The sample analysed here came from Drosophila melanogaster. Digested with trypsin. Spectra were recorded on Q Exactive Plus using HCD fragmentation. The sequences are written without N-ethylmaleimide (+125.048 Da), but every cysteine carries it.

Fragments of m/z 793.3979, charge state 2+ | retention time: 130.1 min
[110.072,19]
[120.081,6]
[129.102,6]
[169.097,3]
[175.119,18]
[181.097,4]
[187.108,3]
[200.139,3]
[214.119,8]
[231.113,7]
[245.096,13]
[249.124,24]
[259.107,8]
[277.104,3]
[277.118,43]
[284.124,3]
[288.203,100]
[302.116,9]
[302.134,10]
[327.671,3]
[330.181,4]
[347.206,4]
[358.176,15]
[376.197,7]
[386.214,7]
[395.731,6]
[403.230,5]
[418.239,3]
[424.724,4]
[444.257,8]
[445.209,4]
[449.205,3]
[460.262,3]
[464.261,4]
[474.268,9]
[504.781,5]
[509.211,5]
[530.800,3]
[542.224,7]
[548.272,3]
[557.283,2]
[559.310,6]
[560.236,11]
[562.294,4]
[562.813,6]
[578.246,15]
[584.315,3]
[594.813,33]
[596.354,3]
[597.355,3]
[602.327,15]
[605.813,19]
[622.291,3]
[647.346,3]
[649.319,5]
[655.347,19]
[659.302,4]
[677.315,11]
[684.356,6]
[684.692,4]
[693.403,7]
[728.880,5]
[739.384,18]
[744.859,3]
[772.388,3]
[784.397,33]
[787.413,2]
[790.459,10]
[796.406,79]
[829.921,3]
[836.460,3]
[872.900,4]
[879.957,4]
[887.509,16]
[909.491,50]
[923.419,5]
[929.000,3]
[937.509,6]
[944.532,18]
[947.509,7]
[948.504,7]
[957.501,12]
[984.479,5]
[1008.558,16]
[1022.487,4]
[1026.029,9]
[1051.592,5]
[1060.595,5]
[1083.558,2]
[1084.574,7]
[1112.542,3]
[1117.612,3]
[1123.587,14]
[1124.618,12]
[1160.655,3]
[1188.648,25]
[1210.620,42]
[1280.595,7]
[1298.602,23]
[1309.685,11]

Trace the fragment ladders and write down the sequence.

The precursor at m/z 793.3979 with charge 2+ has a neutral mass of 1584.781 Da.

y series, reading in from the C-terminus, initial value water plus a proton (19.018):
y1 175.119: +156.101 = R
y2 288.203: +113.084 = L/I
y3 403.230: +115.027 = D
y4 474.268: +71.038 = A
y5 602.327: +128.059 = Q
y6 739.384: +137.057 = H
y7 796.406: +57.022 = G
y8 909.491: +113.085 = L/I
y9 1008.558: +99.067 = V
y10 1123.587: +115.029 = D
y11 1210.620: +87.033 = S
y12 1309.685: +99.065 = V
From: last y ion; to: whole peptide (MH+); difference: 276.10 = a gap (could be E + F, in either order)

The b ladder begins at 1.007 (a proton) and is read from the N-terminus:
b2 277.118: +276.111 = a gap (could be E + F, in either order)
b(n) 578.246: +301.128 = unidentified residues
b(n) 677.315: +99.069 = V
b(n) 984.479: +307.164 = unidentified residues
b(n) 1112.542: +128.063 = Q
b(n) 1298.602: +186.060 = a gap (could be W, or A + D, or E + G, in either order)
End of the b ladder to MH+ - H2O: 269.18 = a gap (could be L/I + R, in either order)

Combined: [gap 276.111]VSDVLGHQADLR. These steps give only the mass of each gap. L = Leu or Ile.

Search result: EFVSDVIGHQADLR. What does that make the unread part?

The gap of 276.111 is EF, calculated 276.111.
Calculated mass 1584.790 Da; observed 1584.781 Da.

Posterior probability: 0.90
Annotated peaks:
y2	288.203
y7	796.406
y8	909.491
b2	277.118
y11	1210.620
p-H2O^2	784.397
a2	249.124
b12	1298.602
y11^2	605.813
y12^2	655.347
immonium H	110.072
y6	739.384
y1	175.119
y9	1008.558
b5	578.246
b3-H2O	358.176
y5	602.327
y10	1123.587
b5-H2O	560.236
y12	1309.685
b6	677.315
internal VSD	302.134
y4	474.268
b2-H2O	259.107
b12-H2O	1280.595
immonium F	120.081
y13^2	728.880
y3	403.230
y9^2	504.781
a6	649.319
b9	984.479
y10^2	562.294
b6-H2O	659.302
b4-H2O	445.209
internal VS	187.108
b7-H2O	772.388
internal FVSD	449.205
internal VS-H2O	169.097
b10	1112.542
internal VSD-H2O	284.124
y5-H2O	584.315
Probably co-isolated: HPPPAGPPPVIGAPM(+15.99)GPPPPLPNR/3 at m/z 792.76, with y3 386.214, b6 557.283, y5 596.354, y6 693.403, y7 790.459, y8 887.509, y9 944.532, b10 947.509, b11 1060.595, b12 1117.612, b13 1188.648